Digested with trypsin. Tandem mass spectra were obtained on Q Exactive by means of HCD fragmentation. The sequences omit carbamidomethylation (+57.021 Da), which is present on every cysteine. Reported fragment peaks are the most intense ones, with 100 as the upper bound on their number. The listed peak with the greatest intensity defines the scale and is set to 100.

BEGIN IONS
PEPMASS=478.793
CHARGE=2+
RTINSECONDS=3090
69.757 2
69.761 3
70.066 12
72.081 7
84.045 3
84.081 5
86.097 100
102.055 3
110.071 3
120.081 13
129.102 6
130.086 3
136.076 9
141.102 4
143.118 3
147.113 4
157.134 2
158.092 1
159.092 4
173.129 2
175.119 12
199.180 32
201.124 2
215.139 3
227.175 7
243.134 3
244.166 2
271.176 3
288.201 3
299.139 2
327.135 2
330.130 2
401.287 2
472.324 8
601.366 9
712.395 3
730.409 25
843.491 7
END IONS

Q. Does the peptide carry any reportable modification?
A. No modifications to list.

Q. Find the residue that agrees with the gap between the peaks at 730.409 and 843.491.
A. A gap of 113.082 fits leucine or isoleucine (L/I), residue mass 113.084.

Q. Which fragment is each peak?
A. y(1) +R = 175.119 | y(2) +L = 288.201 | y(3) +L = 401.287 | y(4) +A = 472.324 | y(5) +E = 601.366 | y(6) +E = 730.409 | y(7) +L = 843.491 | b(2) +LL = 227.175 | y(1)-NH3 = 158.092 | y(2)-NH3 = 271.176 | y(6)-H2O = 712.395 | a(2) = 199.180 | internal LE-CO = 215.139 | internal LE = 243.134 | internal EEA = 330.130 | immonium E-H2O = 84.045 | immonium L/I = 86.097 | immonium E = 102.055

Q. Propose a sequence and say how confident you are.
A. LLEEALLR (prob. 0.98)

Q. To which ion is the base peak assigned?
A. The peak at m/z 86.097 comes from immonium L/I, that is, the immonium ion of leucine or isoleucine.

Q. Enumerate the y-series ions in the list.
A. y1, y2, y3, y4, y5, y6 and y7.

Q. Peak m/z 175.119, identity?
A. That's y(1) at m/z 175.119, in other words the last residue (R), charge 1+.

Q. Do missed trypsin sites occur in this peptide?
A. None were missed.